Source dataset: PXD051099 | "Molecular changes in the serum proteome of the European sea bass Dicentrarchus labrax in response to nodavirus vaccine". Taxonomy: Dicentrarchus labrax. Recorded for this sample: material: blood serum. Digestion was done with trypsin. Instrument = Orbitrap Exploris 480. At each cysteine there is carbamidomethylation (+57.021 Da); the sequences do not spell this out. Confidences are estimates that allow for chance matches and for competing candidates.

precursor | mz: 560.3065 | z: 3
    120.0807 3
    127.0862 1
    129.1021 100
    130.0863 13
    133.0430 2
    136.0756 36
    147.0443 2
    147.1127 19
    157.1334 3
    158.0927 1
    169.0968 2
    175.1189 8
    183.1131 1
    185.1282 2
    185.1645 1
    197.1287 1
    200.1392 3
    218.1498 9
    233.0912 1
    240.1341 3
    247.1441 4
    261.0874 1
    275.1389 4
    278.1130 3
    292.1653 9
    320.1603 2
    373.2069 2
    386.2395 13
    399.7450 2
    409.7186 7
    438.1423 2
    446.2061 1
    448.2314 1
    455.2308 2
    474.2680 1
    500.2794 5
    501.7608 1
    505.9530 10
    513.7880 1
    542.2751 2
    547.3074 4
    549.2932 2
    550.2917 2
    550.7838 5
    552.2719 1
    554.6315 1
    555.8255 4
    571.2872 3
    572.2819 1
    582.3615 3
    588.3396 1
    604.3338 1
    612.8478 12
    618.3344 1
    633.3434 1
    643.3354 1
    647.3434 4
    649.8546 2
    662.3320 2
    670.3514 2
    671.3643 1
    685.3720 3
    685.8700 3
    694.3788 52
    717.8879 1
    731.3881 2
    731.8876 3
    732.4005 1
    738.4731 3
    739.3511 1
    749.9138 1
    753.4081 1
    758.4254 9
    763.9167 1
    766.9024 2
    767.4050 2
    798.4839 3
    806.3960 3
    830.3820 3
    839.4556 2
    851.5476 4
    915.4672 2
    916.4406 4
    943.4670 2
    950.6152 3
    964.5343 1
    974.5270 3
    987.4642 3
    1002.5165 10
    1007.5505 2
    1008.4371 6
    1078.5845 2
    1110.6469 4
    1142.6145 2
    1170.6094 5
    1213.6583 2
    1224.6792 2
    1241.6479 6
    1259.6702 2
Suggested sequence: YKYNCVIRPVPAAK [99%]
Theoretical neutral mass: 1677.9025 Da | Error: -2.9 ppm | Explained intensity: 70% | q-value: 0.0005
Interpreted peaks: y1 at 147.1127; y2 at 218.1498; y4 at 386.2395; y6 at 582.3615; y8 at 851.5476; y9 at 950.6152; y10 at 1110.6469; y10 2+ at 555.8255; y11 at 1224.6792; y11 2+ at 612.8478; y12 2+ at 694.3788; y13 2+ at 758.4254; y13 3+ at 505.9530; b2 at 292.1653; b3 at 455.2308; b10 2+ at 647.3434; b12 2+ at 731.3881; b13 2+ at 766.9024; y1-H2O at 129.1021; y1-NH3 at 130.0863; y2-H2O at 200.1392; y10-NH3 2+ at 547.3074; y11-NH3 2+ at 604.3338; y12-NH3 2+ at 685.8700; y13-NH3 2+ at 749.9138; b2-NH3 at 275.1389; parent-NH3 3+ at 554.6315; int. PA at 169.0968; int. PV at 197.1287; int. PAA at 240.1341; int. YN at 278.1130; int. YNC at 438.1423; imm C(cam) at 133.0430; imm Y at 136.0756; b12 2+ 13C at 731.8876; b13 2+ 13C at 767.4050